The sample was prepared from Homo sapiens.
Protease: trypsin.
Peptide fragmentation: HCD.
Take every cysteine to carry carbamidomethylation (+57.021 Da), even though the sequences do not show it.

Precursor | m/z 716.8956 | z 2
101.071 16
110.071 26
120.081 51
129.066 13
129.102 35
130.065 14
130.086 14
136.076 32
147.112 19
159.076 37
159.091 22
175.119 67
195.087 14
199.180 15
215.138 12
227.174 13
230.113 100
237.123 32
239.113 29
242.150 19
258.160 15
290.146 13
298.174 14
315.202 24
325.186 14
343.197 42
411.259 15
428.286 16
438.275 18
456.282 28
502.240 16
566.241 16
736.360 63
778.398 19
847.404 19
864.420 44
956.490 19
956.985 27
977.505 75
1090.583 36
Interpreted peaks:
- b3, 230.113
- y8, 977.505
- y1, 175.119
- y6, 736.360
- imm F, 120.081
- y7, 864.420
- b4, 343.197
- b2, 159.076
- y9, 1090.583
- b5, 456.282
- a4, 315.202
- internal LQ, 242.150
- b5-H2O, 438.275
- imm Q, 101.071
- a5, 428.286
- internal LL-CO, 199.180
- b4-H2O, 325.186
- internal LL, 227.174
- y2, 290.146
- internal GA, 129.066
Peptide: TGALLLQGFIQ[Deamidated]DR - confident
Molecular formula: C64H105N17O20
Backbone bonds with an ion: 8 of 12